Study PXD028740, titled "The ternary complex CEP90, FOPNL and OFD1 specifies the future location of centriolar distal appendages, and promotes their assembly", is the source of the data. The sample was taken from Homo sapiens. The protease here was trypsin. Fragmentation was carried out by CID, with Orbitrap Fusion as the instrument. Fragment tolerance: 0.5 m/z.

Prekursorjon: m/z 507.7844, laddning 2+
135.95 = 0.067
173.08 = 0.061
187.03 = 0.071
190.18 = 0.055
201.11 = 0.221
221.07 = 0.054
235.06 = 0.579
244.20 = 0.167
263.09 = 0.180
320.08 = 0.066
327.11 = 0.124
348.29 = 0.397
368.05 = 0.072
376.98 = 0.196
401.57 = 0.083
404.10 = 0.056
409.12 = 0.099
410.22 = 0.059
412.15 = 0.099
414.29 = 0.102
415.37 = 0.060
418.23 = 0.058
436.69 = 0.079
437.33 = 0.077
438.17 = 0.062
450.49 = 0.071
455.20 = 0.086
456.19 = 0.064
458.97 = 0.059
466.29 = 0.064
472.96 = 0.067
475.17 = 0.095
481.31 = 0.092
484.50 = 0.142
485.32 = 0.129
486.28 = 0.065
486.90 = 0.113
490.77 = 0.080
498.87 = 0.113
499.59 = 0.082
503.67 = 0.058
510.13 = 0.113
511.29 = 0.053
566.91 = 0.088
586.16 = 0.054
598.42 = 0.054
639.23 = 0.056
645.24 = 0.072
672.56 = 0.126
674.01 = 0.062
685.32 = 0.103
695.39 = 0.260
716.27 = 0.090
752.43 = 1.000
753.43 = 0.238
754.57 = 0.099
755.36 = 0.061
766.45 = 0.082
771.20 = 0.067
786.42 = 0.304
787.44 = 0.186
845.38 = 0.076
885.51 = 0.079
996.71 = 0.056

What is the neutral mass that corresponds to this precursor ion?
Result 1013.554 Da; calc: (m/z − 1.00728) × 2.

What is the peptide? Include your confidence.
DFGPLAAVPK [99%]

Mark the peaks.
235.06 a2; 244.20 y2; 263.09 b2; 320.08 b3; 348.29 y7^2; 376.98 y8^2; 414.29 y4; 485.32 y5; 498.87 prec-H2O^2; 598.42 y6; 695.39 y7; 752.43 y8

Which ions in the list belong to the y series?
y2, y4, y5, y6, y7 and y8.

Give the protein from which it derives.
Nuclear pore complex protein Nup88 (NUP88, Q99567), residues 242 to 251.

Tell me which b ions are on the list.
b2 and b3.

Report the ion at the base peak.
The peak at m/z 752.43 belongs to y8, i.e. the last 8 residues (GPLAAVPK), charge 1+.